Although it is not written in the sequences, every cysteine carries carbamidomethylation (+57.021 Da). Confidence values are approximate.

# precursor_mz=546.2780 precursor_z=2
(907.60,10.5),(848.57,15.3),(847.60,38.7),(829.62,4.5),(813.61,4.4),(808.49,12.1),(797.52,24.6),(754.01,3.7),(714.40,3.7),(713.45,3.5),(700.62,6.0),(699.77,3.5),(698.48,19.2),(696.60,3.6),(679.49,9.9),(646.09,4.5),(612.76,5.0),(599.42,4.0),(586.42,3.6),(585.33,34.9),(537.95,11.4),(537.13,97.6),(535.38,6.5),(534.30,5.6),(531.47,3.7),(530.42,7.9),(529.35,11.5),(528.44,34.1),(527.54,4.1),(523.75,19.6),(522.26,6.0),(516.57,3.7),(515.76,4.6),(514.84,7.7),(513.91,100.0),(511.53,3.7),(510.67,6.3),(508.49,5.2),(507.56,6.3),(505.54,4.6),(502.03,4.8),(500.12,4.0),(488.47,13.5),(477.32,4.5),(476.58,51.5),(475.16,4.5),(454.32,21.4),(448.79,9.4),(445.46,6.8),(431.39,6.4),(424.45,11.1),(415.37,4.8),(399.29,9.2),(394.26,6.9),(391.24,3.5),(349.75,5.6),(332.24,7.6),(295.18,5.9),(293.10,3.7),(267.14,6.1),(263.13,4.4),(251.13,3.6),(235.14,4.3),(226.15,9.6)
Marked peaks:
431.39,y(4)
679.49,y(6) +TM[Oxidation]
808.49,y(7) +E
907.60,y(8) +V
454.32,y(8)++
714.40,b(7)-H2O
537.13,p-H2O++
ID: IAVETM[Oxidation]AGQR (fair)

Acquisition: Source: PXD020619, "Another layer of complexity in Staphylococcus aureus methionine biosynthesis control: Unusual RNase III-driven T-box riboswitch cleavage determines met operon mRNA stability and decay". The sample was obtained from Staphylococcus aureus subsp. aureus str. Newman. Protease for the digest: trypsin. The data were collected using CID fragmentation. Low-resolution MS/MS; allow 0.5 m/z on fragment masses.